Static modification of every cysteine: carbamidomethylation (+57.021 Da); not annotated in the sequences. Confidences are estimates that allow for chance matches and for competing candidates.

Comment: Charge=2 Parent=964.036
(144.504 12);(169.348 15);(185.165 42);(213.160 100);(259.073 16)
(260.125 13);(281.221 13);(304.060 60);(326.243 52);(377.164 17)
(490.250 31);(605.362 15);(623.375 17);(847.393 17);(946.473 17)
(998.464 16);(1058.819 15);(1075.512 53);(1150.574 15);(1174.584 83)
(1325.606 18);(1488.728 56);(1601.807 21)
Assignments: 377.164 is y3 +DDK | 490.250 is y4 +L | 847.393 is y7 +EDL | 946.473 is y8 +V | 1075.512 is y9 +E | 1174.584 is y10 +V | 1488.728 is y13 +SNI | 1601.807 is y14 +L | 213.160 is b2 +VL | 326.243 is b3 +L | 623.375 is b6-NH3 | 185.165 is a2
Candidate: VLLLSNIVEVEDLLDDK
Posterior probability: 99%
Lower-ranked matches: none found
Modified residues: none
Calculated mass: 1926.0561 Da
Backbone bonds with an ion: 9 of 16
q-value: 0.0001
Protein: Splicing factor U2AF protein (TGME49_308920, A0A125YHH5)
Protein positions: 492-508
Species: Toxoplasma gondii
Stretches of unproven order: V1-L2, S5-I7, E11-L13, D15-K17

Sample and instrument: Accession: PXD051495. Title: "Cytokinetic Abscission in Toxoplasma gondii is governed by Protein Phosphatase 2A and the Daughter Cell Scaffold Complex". The analysed material came from Toxoplasma gondii. Digestion enzyme: trypsin. The mass spectrometer used for acquisition was Q Exactive HF.